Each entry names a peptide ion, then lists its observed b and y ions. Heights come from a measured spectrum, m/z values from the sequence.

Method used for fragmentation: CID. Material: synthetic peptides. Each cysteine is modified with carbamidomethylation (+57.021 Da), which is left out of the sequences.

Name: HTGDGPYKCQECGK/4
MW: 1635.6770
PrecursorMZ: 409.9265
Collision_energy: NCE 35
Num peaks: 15
204.134 4 y2
283.122 8 b6 2+
311.137 8 y5 2+
339.480 8 b9 3+
364.165 64 y3
382.166 8 b10 3+
391.152 100 y6 2+
425.180 16 b11 3+
455.199 44 y7 2+
468.184 40 b5
493.208 28 y4
500.547 4 y13 3+
508.716 36 b9 2+
536.731 92 y8 2+
585.258 12 y9 2+

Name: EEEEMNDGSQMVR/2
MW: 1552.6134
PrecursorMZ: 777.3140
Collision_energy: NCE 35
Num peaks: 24
259.092 14 b2
274.187 20 y2
388.135 8 b3
405.228 43 y3
517.178 8 b4
519.229 6 y9 2+
533.286 39 y4
583.750 8 y10 2+
620.318 24 y5
648.218 25 b5
677.340 69 y6
712.793 4 y12 2+
762.261 18 b6
792.367 67 y7
877.288 18 b7
906.410 100 y8
934.309 4 b8
1021.341 10 b9
1037.450 67 y9
1149.400 12 b10
1166.493 25 y10
1280.441 14 b11
1295.536 8 y11
1379.509 37 b12

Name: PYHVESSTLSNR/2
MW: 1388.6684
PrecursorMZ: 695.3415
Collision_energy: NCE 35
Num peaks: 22
289.162 1 y2
376.194 7 y3
398.182 20 b3
400.682 1 b7 2+
489.278 5 y4
497.251 14 b4
565.283 100 y10 2+
590.326 7 y5
608.286 2 b11 2+
626.293 13 b5
646.815 13 y11 2+
677.358 27 y6
713.325 5 b6
764.390 31 y7
800.357 4 b7
893.432 70 y8
901.405 2 b8
992.501 49 y9
1014.489 5 b9
1101.521 2 b10
1129.560 11 y10
1215.564 1 b11

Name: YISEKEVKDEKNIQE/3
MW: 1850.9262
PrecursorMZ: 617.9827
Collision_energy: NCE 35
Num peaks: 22
276.119 2 y2
277.155 8 b2
489.269 1 b8 2+
493.229 2 b4
502.256 4 y8 2+
546.782 3 b9 2+
551.791 16 y9 2+
631.341 2 y5
675.351 2 b11 2+
680.359 5 y11 2+
732.372 5 b12 2+
744.881 3 y12 2+
750.367 11 b6
760.384 5 y6
788.397 91 y13 2+
788.914 100 b13 2+
844.939 8 y14 2+
849.435 4 b7
852.944 32 b14 2+
875.411 9 y7
977.530 1 b8
1003.505 1 y8

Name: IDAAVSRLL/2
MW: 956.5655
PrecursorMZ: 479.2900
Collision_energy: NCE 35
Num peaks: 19
229.118 17 b2
245.186 7 y2
300.155 12 b3
329.716 2 y6 2+
357.201 22 b7 2+
365.235 7 y7 2+
371.193 19 b4
401.287 15 y3
413.743 56 b8 2+
422.748 11 y8 2+
470.261 100 b5
488.319 55 y4
557.293 3 b6
587.388 44 y5
658.425 15 y6
713.394 14 b7
729.462 29 y7
826.478 30 b8
844.489 6 y8

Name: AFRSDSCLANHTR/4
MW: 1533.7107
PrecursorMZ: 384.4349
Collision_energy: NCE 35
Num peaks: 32
175.119 2 y1
188.111 1 b3 2+
200.107 1 y5 3+
207.116 2 y3 2+
219.113 7 b2
237.801 2 y6 3+
264.138 3 y4 2+
276.167 4 y2
289.140 12 b5 2+
291.145 10 y7 3+
299.656 28 y5 2+
320.156 11 y8 3+
332.656 16 b6 2+
356.198 54 y6 2+
358.498 3 y9 3+
412.671 4 b7 2+
413.226 6 y3
420.524 1 b11 3+
436.214 33 y7 2+
439.542 65 y11 3+
454.207 1 b12 3+
462.246 3 b4
469.213 4 b8 2+
479.730 24 y8 2+
488.565 100 y12 3+
527.268 6 y4
537.243 4 y9 2+
577.273 7 b5
580.759 2 y10 2+
598.306 3 y5
664.305 4 b6
824.336 2 b7

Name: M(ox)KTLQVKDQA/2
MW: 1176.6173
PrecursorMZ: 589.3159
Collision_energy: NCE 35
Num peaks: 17
218.114 12 y2
276.138 46 b2
333.140 17 y3
359.202 4 b6 2+
377.185 17 b3
461.235 79 y4
480.763 29 b8 2+
490.269 29 b4
544.792 100 b9 2+
560.304 62 y5
618.328 29 b5
688.362 38 y6
717.396 75 b6
801.446 54 y7
845.491 46 b7
902.494 88 y8
960.518 50 b8

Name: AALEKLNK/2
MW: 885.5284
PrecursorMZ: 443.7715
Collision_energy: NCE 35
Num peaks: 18
143.081 5 b2
147.113 4 y1
256.166 7 b3
261.156 7 y2
313.697 2 b6 2+
316.192 4 y5 2+
370.719 6 b7 2+
372.734 100 y6 2+
374.240 13 y3
385.208 12 b4
408.253 43 y7 2+
502.335 17 y4
513.303 2 b5
626.387 7 b6
631.377 33 y5
740.430 10 b7
744.461 31 y6
815.499 2 y7

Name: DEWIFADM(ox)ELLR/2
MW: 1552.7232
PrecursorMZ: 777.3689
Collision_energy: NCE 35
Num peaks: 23
245.077 2 b2
288.203 8 y2
401.287 3 y3
431.156 37 b3
432.218 6 y7 2+
530.330 5 y4
544.240 29 b4
562.294 1 y9 2+
655.334 28 y10 2+
677.365 6 y5
691.309 16 b5
719.855 1 y11 2+
762.346 14 b6
792.392 22 y6
863.429 38 y7
877.373 3 b7
1010.498 100 y8
1024.408 4 b8
1123.582 20 y9
1153.451 4 b9
1266.535 11 b10
1309.661 2 y10
1379.619 13 b11

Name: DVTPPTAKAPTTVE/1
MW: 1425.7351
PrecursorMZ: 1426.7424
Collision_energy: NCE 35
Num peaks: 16
546.277 2 y5
617.314 3 y6
682.341 12 b7
745.409 11 y7
810.436 4 b8
816.446 6 y8
881.473 64 b9
917.494 3 y9
978.525 1 b10
1014.547 4 y10
1079.573 4 b11
1111.599 100 y11
1180.621 6 b12
1212.647 13 y12
1279.689 32 b13
1311.715 28 y13